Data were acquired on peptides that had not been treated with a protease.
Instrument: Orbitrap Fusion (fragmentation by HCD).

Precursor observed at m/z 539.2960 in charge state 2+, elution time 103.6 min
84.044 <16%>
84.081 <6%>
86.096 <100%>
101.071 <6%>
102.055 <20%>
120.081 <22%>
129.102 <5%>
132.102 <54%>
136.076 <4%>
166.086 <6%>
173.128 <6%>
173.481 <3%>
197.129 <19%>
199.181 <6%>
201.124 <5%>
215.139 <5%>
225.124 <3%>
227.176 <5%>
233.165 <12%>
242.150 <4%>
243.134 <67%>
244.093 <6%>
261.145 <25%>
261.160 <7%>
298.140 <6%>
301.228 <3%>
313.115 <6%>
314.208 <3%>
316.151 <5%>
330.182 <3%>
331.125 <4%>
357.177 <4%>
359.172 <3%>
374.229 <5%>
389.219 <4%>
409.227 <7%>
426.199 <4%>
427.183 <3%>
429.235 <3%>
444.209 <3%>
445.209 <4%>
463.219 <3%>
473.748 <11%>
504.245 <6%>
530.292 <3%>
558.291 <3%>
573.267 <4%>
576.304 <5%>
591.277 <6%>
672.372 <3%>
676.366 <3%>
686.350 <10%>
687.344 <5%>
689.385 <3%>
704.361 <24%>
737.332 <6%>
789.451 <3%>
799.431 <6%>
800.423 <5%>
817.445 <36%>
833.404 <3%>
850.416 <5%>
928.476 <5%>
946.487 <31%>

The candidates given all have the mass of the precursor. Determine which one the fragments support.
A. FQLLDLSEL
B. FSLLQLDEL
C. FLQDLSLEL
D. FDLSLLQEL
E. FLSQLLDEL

Option C, FLQDLSLEL.

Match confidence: high, 85%
Lower-ranked matches: FLQDSLLEL - very low, 10%
Peak identities for the first candidate:
132.102 y1 +L
261.145 y2 +E
374.229 y3 +L
261.160 b2 +FL
389.219 b3 +Q
504.245 b4 +D
704.361 b6 +LS
817.445 b7 +L
946.487 b8 +E
243.134 y2-H2O
686.350 b6-H2O
799.431 b7-H2O
800.423 b7-NH3
928.476 b8-H2O
233.165 a2
676.366 a6
789.451 a7
530.292 parent-H2O++
173.128 int LS-CO
201.124 int LS
242.150 int LQ
244.093 int QD
298.140 int DLS-H2O
314.208 int LSL
316.151 int DLS
357.177 int LQD
429.235 int DLSL
444.209 int QDLS
84.044 imm. E-H2O
86.096 imm. L/I
101.071 imm. Q
102.055 imm. E
120.081 imm. F